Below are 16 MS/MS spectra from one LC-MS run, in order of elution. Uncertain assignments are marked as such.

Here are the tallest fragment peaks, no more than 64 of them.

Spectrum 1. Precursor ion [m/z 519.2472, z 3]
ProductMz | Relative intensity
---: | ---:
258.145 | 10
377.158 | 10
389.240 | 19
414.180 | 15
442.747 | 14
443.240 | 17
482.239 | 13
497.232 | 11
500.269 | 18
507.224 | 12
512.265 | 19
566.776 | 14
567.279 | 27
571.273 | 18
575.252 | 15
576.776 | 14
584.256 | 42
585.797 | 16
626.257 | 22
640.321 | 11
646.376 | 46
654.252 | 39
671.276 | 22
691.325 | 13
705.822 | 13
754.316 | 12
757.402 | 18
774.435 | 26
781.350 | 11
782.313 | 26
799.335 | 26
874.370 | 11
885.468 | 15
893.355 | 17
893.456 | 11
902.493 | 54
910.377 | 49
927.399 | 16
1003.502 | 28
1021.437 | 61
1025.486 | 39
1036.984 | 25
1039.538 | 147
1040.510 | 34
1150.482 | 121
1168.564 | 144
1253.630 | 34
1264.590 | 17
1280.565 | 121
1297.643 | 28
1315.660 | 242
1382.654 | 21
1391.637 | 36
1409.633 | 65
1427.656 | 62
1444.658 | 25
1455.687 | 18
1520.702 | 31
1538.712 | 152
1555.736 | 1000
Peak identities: 258.145: y2-H2O; 389.240: y3; 414.180: internal FEH; 442.747: y7-H2O++; 443.240: y7-NH3++; 482.239: y11+++; 500.269: y4-H2O; 575.252: b9-H2O++; 584.256: b9++; 626.257: a5; 646.376: y5; 654.252: b5; 754.316: a6; 757.402: y6-NH3; 774.435: y6; 782.313: b6; 885.468: y7-NH3; 902.493: y7; 910.377: b7; 1021.437: b8-NH3; 1150.482: b9-NH3; 1297.643: y10-H2O; 1315.660: y10; 1409.633: b11; 1555.736: precursor
Interpretation: E(-h2o)EFEHQQKELEK
Conf.: 0.30
Close rivals: EE(-h2o)FEHQQKELEK (0.30); EEFE(-h2o)HQQKELEK (0.30)
From protein: Heat shock cognate 71 kDa protein (Hspa8, P63017); Position in protein: 590-601

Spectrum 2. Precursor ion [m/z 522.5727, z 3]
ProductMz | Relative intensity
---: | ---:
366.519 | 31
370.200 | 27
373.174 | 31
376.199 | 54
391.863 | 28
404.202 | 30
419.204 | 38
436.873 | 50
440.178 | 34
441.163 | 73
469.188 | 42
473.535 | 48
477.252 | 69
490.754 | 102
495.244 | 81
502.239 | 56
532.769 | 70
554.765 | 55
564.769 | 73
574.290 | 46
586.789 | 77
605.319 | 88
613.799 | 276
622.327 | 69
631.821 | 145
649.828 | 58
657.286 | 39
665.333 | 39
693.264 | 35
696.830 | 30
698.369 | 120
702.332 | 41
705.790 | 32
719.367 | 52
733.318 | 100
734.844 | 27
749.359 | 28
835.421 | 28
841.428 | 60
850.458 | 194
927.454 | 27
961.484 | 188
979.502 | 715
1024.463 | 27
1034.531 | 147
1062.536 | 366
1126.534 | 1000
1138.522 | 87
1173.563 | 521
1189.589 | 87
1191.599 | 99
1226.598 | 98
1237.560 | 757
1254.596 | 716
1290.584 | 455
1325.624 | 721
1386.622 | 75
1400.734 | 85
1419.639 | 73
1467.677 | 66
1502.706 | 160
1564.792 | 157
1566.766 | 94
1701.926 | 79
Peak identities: 376.199: y5++; 440.178: b4; 477.252: y3-NH3; 554.765: y8-H2O++; 605.319: y4-NH3; 850.458: y6; 961.484: y7-H2O; 979.502: y7; 1062.536: y8-CH4SO; 1126.534: y8; 1237.560: y9-NH3; 1254.596: y9; 1325.624: y10
Interpretation: (pyro)-EEAQM(ox)EVEQYRR
Conf.: 0.45

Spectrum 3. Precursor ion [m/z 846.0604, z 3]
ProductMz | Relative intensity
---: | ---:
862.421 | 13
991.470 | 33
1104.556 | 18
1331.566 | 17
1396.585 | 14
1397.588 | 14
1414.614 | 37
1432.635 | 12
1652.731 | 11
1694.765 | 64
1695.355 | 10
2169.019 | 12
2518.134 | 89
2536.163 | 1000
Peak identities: none
Interpretation: no reliable match

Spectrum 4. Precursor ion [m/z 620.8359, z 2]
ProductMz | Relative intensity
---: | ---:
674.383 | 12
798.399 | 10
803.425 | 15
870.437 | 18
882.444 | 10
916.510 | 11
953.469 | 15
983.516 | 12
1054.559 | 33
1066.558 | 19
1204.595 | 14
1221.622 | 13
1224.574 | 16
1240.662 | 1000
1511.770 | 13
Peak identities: 674.383: y6; 803.425: y7; 916.510: y8; 953.469: b9; 1066.558: b10; 1240.662: precursor
Interpretation: (pyro)-EGRLEESVALR
Conf.: 0.30

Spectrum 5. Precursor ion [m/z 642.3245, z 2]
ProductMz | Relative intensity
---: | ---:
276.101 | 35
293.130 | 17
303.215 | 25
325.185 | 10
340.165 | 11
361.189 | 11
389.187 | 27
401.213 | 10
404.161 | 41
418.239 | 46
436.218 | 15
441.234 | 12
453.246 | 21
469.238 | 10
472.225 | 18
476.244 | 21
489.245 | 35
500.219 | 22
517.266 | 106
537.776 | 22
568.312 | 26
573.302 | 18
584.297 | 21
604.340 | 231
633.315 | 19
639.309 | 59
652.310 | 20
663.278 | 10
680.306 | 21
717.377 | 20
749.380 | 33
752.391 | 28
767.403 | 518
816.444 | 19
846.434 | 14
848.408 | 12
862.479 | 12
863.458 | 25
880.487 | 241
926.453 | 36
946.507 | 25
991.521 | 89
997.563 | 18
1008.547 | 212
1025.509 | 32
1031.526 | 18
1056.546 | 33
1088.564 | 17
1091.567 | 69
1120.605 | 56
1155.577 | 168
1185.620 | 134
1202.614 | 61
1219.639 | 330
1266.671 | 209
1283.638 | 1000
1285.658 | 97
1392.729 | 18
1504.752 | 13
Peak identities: 276.101: b3; 303.215: y2; 389.187: internal M(ox)QL; 401.213: y3-NH3; 404.161: b4; 418.239: y3; 453.246: b5-CH4SO; 500.219: b5-NH3; 604.340: y5; 633.315: precursor-H2O++; 652.310: a6; 663.278: b6-NH3; 680.306: b6; 767.403: y6; 862.479: y7-H2O; 863.458: y7-NH3; 880.487: y7; 991.521: y8-NH3; 1008.547: y8; 1155.577: y9; 1283.638: precursor
Interpretation: GAM(ox)QLYSVDRK
Conf.: 0.99
Mods: oxidation on M3; Share of listed intensity explained: 62%

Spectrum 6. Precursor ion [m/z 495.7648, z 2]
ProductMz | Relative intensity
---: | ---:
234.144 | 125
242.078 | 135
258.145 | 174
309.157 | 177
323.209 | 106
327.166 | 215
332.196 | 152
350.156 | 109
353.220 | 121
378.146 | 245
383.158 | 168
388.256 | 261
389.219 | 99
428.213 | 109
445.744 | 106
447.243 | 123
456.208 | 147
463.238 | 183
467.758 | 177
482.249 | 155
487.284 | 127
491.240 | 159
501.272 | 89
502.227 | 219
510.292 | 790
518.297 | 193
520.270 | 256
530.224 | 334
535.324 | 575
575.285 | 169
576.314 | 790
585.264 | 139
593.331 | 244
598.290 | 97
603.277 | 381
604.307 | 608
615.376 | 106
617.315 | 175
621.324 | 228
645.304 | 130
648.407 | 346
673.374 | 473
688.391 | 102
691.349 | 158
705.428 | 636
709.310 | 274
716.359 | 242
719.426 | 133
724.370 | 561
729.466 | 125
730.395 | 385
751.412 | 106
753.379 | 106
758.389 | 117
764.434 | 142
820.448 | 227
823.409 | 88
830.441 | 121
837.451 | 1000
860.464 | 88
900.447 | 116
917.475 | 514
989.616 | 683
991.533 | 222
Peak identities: 258.145: y2-NH3; 388.256: y3; 428.213: a4; 456.208: b4; 518.297: y4-NH3; 535.324: y4; 575.285: a5; 585.264: b5-H2O; 603.277: b5; 648.407: y5; 716.359: b6
Interpretation: (fo)-DAQLFIQK
Conf.: 0.70

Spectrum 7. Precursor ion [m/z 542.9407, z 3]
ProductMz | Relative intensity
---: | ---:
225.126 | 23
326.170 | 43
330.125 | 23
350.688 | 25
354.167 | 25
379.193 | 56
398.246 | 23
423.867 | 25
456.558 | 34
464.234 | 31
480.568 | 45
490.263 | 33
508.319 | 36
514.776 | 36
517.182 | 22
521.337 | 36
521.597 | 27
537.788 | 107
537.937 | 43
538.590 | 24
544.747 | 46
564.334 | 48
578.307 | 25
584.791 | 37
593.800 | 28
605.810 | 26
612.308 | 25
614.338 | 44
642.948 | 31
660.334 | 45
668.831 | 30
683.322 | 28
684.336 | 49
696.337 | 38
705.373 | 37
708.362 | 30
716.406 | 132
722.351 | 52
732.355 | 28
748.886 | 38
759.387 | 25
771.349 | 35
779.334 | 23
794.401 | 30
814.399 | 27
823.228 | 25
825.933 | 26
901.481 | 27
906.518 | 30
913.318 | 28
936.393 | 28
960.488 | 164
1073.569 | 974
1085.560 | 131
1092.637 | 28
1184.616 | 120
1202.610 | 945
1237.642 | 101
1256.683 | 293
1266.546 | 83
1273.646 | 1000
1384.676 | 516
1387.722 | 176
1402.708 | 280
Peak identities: 225.126: b2; 326.170: a3; 354.167: b3; 716.406: y5; 960.488: y7; 1073.569: y8; 1184.616: y9-H2O; 1202.610: y9; 1273.646: y10; 1384.676: y11-H2O; 1402.708: y11
Interpretation: (pyro)-ELEAELEDERKQR
Conf.: 0.40

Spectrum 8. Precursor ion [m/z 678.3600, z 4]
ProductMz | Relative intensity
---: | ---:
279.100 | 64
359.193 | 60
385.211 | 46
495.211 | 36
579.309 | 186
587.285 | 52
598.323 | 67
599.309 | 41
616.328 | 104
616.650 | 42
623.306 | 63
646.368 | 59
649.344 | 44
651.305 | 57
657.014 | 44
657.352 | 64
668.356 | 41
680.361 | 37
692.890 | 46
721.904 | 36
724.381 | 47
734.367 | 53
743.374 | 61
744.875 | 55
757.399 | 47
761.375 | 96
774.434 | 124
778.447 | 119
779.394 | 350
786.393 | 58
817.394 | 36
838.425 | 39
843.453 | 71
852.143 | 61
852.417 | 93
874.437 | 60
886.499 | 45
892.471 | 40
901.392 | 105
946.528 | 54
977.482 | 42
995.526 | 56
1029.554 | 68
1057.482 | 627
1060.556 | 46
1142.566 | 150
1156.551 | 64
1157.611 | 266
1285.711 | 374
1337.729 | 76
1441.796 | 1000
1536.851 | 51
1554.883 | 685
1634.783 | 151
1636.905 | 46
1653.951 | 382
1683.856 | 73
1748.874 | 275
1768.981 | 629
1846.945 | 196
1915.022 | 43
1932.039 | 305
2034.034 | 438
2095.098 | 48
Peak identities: 495.211: internal ETTY; 579.309: y10++; 598.323: b5-H2O; 599.309: b5-NH3; 616.328: b5; 646.368: y5; 692.890: y12++; 757.399: y6-NH3; 761.375: b6-H2O; 774.434: y6; 779.394: b6; 874.437: b15-NH3++; 946.528: y8; 1057.482: b8; 1060.556: y9; 1156.551: b9; 1157.611: y10; 1285.711: y11; 1441.796: y13; 1536.851: y14-H2O; 1554.883: y14; 1636.905: y15-NH3; 1653.951: y15; 1768.981: y16; 1915.022: y17-NH3; 1932.039: y17; 2095.098: y18
Interpretation: VK(cam)ETTYYDVLGVKPNATQEELKK
Conf.: 0.45
Close rivals: VKE(cam)TTYYDVLGVKPNATQEELKK (0.30)

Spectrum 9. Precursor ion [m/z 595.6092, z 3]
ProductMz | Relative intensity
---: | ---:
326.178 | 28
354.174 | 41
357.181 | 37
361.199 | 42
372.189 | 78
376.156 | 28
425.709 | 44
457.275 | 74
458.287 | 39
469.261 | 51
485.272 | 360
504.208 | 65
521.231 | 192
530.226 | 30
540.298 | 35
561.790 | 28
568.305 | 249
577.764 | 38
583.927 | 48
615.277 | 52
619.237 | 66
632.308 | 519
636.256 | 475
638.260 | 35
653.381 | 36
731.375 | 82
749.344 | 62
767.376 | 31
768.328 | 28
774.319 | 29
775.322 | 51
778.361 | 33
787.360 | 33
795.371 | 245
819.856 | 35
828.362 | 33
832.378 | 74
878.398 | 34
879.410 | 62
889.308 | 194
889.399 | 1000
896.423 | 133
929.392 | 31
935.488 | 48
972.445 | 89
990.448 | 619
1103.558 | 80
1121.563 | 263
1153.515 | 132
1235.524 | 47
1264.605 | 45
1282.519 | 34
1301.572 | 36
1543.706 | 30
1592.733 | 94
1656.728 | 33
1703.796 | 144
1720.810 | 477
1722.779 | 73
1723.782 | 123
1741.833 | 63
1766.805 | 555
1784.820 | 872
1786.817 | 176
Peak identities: 354.174: b4-H2O; 361.199: y2; 372.189: b4; 376.156: internal DIM(ox); 457.275: a5; 485.272: b5; 504.208: y3-NH3; 521.231: y3; 615.277: b6-NH3; 619.237: y4-NH3; 632.308: b6; 636.256: y4; 731.375: b7-CH4SO; 749.344: y5; 767.376: a7; 795.371: b7; 819.856: y14-H2O++; 832.378: y6; 889.399: y7; 896.423: b8; 972.445: y8-H2O; 990.448: y8; 1153.515: y9; 1656.728: y14; 1784.820: precursor
Interpretation: KGADIM(ox)YTGT(-h2o)LDC(cam)WR
Conf.: 0.90
Mods: oxidation on M6, dehydration on T10 and carbamidomethylation on C13; Share of listed intensity explained: 61%; From protein: ADP/ATP translocase 1 (Slc25a4, P48962); Position in protein: 245-259

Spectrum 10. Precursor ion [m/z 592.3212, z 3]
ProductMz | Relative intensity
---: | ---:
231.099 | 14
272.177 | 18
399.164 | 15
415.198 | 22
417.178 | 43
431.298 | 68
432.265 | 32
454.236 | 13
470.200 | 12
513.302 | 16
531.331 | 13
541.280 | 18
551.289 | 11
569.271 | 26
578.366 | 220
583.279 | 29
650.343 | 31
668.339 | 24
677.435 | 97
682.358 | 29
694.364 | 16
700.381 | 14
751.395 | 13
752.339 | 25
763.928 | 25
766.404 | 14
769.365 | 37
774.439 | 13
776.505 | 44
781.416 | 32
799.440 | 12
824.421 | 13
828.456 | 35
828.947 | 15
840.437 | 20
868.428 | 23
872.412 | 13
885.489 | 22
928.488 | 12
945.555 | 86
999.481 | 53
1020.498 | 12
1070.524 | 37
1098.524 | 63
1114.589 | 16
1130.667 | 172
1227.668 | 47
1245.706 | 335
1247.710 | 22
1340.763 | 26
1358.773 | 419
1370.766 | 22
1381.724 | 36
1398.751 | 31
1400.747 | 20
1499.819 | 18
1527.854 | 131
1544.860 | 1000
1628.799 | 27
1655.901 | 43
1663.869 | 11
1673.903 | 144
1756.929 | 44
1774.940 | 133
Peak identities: none
Interpretation: no reliable match

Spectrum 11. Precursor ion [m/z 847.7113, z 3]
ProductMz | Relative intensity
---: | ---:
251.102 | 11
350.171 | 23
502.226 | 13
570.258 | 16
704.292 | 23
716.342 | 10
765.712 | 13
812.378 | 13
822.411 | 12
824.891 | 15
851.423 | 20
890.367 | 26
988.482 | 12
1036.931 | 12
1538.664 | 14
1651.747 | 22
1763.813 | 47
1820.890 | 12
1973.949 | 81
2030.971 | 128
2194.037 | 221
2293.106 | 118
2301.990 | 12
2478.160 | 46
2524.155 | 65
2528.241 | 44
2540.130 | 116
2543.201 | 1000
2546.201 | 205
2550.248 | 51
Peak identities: 502.226: y4; 704.292: y6; 890.367: y7; 1538.664: b13; 1651.747: b14
Interpretation: LQEVPH(ox)EGPM(ox)C(cam)DLLWSDPDDR
Conf.: 0.15
Close rivals: LQEVP(ox)HEGPM(ox)C(cam)DLLWSDPDDR (0.10); LQEVPHEGP(ox)M(ox)C(cam)DLLWSDPDDR (0.10)

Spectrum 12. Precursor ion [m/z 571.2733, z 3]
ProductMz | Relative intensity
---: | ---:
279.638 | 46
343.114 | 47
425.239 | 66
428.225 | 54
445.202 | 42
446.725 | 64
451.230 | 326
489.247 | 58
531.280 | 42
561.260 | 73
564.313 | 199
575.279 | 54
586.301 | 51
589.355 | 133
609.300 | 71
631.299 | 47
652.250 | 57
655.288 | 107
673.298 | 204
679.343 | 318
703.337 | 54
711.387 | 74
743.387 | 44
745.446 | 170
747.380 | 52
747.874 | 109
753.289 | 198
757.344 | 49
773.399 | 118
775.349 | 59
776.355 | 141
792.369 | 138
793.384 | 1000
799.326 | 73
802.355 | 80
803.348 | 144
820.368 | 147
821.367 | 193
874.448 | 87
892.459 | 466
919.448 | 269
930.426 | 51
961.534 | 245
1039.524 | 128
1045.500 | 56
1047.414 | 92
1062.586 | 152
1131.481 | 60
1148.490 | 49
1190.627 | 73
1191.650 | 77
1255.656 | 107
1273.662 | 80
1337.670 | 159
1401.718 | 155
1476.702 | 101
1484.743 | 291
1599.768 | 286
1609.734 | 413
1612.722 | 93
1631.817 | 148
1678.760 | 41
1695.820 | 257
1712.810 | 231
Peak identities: 446.725: y7++; 451.230: y3; 564.313: y4; 609.300: b7-CH4SO; 655.288: b7-H2O; 673.298: b7; 679.343: y5; 776.355: y6-NH3; 792.369: a8; 793.384: y6; 802.355: b8-H2O; 803.348: b8-NH3; 820.368: b8; 874.448: y7-H2O; 892.459: y7; 919.448: b9; 1039.524: y8; 1131.481: b11-NH3; 1148.490: b11
Interpretation: AT(-h2o)GIM(ox)NSFVNDIFER
Conf.: 0.20
Close rivals: ATGIM(ox)NS(-h2o)FVNDIFER (0.15)

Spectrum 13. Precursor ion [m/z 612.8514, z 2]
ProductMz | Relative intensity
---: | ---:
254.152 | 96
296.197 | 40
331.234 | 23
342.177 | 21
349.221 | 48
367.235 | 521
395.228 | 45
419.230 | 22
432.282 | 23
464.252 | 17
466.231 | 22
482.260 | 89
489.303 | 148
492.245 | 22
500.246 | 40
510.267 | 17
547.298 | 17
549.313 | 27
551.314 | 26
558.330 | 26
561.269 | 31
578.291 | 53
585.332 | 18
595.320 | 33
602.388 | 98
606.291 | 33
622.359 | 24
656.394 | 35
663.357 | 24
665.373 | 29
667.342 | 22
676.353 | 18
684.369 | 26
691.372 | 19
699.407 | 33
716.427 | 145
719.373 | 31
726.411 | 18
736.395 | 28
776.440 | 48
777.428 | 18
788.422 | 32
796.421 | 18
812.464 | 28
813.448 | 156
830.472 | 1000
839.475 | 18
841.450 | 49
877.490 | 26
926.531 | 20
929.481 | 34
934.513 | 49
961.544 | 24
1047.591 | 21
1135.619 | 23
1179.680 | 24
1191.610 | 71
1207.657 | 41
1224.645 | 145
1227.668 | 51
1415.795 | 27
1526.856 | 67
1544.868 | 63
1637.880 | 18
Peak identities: 254.152: a3; 331.234: y3; 342.177: internal INN; 367.235: a4; 395.228: b4; 432.282: y4; 489.303: y5; 492.245: b5-NH3; 602.388: y6; 606.291: b6-NH3; 699.407: y7-NH3; 716.427: y7; 719.373: b7-NH3; 736.395: b7; 812.464: y8-H2O; 813.448: y8-NH3; 830.472: y8; 926.531: y9-NH3
Interpretation: AD(-h2o)LINNLGTIAK
Conf.: 0.85
Mods: dehydration on D2; Share of listed intensity explained: 61%

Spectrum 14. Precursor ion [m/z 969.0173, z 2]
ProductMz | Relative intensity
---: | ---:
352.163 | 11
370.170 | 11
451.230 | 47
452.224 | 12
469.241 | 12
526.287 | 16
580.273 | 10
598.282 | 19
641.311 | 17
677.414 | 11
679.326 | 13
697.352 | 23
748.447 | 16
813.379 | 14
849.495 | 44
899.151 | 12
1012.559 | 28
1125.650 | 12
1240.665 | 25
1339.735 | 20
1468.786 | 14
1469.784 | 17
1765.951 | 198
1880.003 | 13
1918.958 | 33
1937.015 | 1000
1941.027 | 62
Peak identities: 352.163: b4-H2O; 370.170: b4; 451.230: b5-H2O; 469.241: b5; 526.287: internal PTVEV; 580.273: b6-H2O; 598.282: b6; 641.311: internal PTVEVD; 677.414: y5; 697.352: b7; 748.447: y6; 849.495: y7; 1012.559: y8; 1125.650: y9; 1240.665: y10; 1339.735: y11; 1468.786: y12; 1469.784: y12 isotope; 1765.951: y15; 1880.003: y16; 1937.015: precursor
Interpretation: GNPTVEVDLYTAK(cam)GLFR
Conf.: 0.70

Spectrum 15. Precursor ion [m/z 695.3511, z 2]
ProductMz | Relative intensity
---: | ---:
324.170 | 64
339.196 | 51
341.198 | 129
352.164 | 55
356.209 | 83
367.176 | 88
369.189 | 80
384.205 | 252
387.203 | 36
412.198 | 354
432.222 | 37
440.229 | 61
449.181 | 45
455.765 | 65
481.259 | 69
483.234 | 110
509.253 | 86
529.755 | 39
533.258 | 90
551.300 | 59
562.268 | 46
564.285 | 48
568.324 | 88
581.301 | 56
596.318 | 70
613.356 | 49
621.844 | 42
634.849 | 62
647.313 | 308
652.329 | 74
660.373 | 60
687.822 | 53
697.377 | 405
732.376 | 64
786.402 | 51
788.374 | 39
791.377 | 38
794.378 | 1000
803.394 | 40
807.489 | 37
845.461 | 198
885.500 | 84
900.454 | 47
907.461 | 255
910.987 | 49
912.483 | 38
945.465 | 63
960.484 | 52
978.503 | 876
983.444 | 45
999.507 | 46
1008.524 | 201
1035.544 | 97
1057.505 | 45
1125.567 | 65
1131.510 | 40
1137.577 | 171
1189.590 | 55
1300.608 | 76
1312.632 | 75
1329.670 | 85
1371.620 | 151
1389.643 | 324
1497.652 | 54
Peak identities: 384.205: a3; 412.198: b3; 432.222: y3; 483.234: b4; 568.324: a5; 596.318: b5; 647.313: y5; 794.378: y6; 907.461: y7; 960.484: y8-H2O; 978.503: y8; 1125.567: y9
Interpretation: (fo)-HVFAIFNTEQR
Conf.: 0.45
Close rivals: (fo)-HVFALFNTEQR (0.45)

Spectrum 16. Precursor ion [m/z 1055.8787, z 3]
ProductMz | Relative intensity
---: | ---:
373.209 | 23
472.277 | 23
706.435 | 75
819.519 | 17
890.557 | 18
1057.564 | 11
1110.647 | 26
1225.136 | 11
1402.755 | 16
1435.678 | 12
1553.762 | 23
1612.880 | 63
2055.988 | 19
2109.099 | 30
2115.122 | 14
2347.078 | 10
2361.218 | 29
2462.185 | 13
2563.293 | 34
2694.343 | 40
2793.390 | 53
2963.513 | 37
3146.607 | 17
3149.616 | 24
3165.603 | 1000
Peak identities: 373.209: b4; 472.277: b5; 706.435: y6; 819.519: y7; 890.557: y8; 1110.647: y10; 1402.755: y12; 1612.880: y14; 2055.988: b20; 2347.078: b23; 2361.218: y22; 2563.293: y24; 2694.343: y25; 2793.390: y26; 2963.513: y28; 3165.603: precursor
Interpretation: TTGIVMDSGD(-h2o)GVTHTVPIYEGYALPHAILR
Conf.: 0.10
Close rivals: TTGIVMDSGDGVTHT(-h2o)VPIYEGYALPHAILR (0.10); TTGIVMDSGDGVT(-h2o)HTVPIYEGYALPHAILR (0.10); TTGIVMD(-h2o)SGDGVTHTVPIYEGYALPHAILR (0.05)

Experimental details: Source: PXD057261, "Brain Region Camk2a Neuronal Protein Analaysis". In terms of species, the sample is from Mus musculus. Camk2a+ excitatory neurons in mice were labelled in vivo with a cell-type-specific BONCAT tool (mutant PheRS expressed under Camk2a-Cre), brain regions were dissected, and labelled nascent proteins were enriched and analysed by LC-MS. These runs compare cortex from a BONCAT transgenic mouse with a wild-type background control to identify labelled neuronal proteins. Peptides were produced with trypsin as the protease. The measurements were made on timsTOF Pro.